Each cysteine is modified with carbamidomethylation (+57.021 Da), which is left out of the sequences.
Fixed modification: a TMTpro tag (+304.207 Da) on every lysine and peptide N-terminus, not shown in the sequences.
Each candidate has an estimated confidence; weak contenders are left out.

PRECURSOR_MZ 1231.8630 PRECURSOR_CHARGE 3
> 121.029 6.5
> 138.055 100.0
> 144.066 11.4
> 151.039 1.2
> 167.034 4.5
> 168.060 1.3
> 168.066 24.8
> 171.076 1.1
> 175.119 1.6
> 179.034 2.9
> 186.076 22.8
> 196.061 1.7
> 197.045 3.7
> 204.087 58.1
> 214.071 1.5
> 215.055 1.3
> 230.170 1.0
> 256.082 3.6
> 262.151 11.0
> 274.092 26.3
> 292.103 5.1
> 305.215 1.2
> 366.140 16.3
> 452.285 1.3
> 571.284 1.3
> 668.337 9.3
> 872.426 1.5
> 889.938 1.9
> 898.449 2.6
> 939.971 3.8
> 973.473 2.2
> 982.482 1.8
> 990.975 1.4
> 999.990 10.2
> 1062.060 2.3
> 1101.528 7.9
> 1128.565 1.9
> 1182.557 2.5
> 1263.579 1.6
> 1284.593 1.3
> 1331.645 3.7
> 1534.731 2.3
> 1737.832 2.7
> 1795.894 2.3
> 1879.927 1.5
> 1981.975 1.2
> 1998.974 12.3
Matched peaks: 138.06 ox HexNAc fragment | 144.07 ox HexNAc fragment | 168.07 ox HexNAc-2H2O | 175.12 y1 | 186.08 ox HexNAc-H2O | 204.09 ox HexNAc | 262.15 y2 | 274.09 ox NeuAc-H2O | 292.10 ox NeuAc | 305.22 intact tag | 366.14 ox HexHexNAc | 452.29 b1 | 571.28 y5 | 668.34 y6 | 872.43 y8 | 898.45 Y0^2+ | 973.47 y9 | 999.99 Y1^2+ | 1101.53 y10 | 1128.57 b7 | 1182.56 Y3^2+ | 1263.58 Y4^2+ | 1795.89 Y0 | 1998.97 Y1
Proposed peptides: {"FENQTGFPPPDSR plus an N-glycan near 1898 Da; its composition is open": "fairly high, 90%"}
Neutral mass: 3692.567 Da

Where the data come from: Species sampled: Homo sapiens. Experimental condition: material: aortic valve leaflet; extract: guanidine HCl extract, glycopeptide enriched (HILIC-Z); multiplexed groups: control valve, noncalcified and calcified regions of diseased valve, pooled reference. The digestion used trypsin. Run on Orbitrap Ascend, fragmented with HCD.